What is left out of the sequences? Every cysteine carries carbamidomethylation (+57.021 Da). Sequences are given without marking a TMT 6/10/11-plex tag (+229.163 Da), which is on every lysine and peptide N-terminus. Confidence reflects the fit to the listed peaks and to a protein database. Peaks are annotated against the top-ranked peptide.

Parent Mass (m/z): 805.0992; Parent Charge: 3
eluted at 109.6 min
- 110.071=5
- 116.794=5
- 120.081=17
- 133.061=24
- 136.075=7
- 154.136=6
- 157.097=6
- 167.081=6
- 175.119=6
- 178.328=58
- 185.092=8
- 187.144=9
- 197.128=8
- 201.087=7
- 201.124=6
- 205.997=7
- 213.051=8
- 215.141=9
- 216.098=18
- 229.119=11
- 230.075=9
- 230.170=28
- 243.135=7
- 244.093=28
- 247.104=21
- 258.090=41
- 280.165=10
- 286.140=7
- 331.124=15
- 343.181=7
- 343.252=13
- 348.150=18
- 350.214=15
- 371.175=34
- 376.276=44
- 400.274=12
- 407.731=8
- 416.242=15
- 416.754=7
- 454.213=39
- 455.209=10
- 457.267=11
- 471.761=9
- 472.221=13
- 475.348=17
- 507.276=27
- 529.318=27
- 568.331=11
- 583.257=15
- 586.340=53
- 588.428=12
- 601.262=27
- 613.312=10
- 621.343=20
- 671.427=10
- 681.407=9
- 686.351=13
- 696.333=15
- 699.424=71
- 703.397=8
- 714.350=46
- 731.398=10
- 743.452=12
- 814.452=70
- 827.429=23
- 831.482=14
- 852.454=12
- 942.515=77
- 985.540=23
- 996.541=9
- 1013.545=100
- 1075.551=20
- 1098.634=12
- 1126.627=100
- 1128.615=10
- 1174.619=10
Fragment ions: 133.061 y_1 +N, 247.104 y_2 +N, 348.150 y_3 +T, 343.252 b_1 +I, 400.274 b_2 +G, 529.318 b_3 +E, 586.340 b_4 +G, 699.424 b_5 +L, 814.452 b_6 +D, 942.515 b_7 +Q, 1013.545 b_8 +A, 1126.627 b_9 +L, 230.075 y_2-NH3, 331.124 y_3-NH3, 568.331 b_4-H2O, 681.407 b_5-H2O, 671.427 a_5, 1098.634 a_9, 187.144 int. LT-CO, 197.128 int. LT-H2O, 201.124 int. LD-CO, 215.141 int. LT, 216.098 int. TN, 229.119 int. LD, 243.135 int. EL, 244.093 int. DQ, 258.090 int. PC, 286.140 int. GLD, 371.175 int. LPC, 457.267 int. LTEL, 472.221 int. PCLT, 601.262 int. PCLTE, 714.350 int. PCLTEL, 230.170 whole tag
Proposed peptide: IGEGLDQALPCLTELILTNN (firm, 99%)
Elemental formula: C102[13C]4H178N25[15N]O35S
Error: -0.6 ppm
Explained intensity: 62%
Backbone bonds with an ion: 12 of 19
From protein: U2 small nuclear ribonucleoprotein A' (SNRPA1, P09661)
Cleavage: one end was not made by the enzyme
Order not shown by the fragments: P10-L17

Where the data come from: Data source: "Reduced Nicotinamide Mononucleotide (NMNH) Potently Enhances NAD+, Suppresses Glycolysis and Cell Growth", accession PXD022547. The analysed material came from Homo sapiens. Experimental condition: material: cultured cells. The proteins underwent trypsin digestion. The mass spectrometer used was Orbitrap Fusion Lumos, with HCD as the fragmentation method.